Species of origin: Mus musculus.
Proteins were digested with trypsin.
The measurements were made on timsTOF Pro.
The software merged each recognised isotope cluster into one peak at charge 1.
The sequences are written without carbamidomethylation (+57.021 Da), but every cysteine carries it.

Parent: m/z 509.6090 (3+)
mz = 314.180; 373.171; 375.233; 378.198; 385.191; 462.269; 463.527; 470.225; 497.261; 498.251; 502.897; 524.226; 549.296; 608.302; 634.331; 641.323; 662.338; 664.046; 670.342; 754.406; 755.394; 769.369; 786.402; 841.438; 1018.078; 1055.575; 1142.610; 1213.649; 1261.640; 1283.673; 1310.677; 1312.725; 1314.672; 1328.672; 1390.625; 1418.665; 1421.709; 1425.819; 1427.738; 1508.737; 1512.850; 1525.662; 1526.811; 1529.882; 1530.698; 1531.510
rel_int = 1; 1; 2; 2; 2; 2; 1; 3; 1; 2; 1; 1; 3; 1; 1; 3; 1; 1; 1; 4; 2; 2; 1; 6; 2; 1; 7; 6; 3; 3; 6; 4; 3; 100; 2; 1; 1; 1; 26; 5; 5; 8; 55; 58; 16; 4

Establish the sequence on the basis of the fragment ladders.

At charge 3+, a precursor m/z of 509.6090 gives a neutral mass of 1525.805 Da.

Starting from water plus a proton (19.018), the y series reads from the C-terminus:
y? 641.323: +622.305 = a stretch that the mass alone does not identify
y? 754.406: +113.083 = L/I
y? 841.438: +87.032 = S
y? 1055.575: +214.137 = a gap (could be L/I + T, in either order)
y? 1142.610: +87.035 = S
y? 1213.649: +71.039 = A
y? 1328.672: +115.023 = D
y? 1427.738: +99.066 = V
Whole peptide (MH+) minus the last y ion: 99.07 = V

Combined: VVDAS[214.137]SL[622.305]. These steps give only the mass of each gap. L is written for L/I.

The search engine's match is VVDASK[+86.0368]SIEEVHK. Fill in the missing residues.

The gap of 214.137 is K[+86.0368], calculated 214.132.
The gap of 622.305 is EEVHK, calculated 622.307.
Calculated mass 1525.799 Da; observed 1525.805 Da.

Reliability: fairly confident
Peaks accounted for: 373.171 internal VDAS | 378.198 b7-H2O^2 | 641.323 y5 | 754.406 y6 | 755.394 b7-H2O | 841.438 y7 | 1055.575 y8 | 1142.610 y9 | 1213.649 y10 | 1310.677 y11-H2O | 1328.672 y11 | 1427.738 y12 | 1526.811 precursor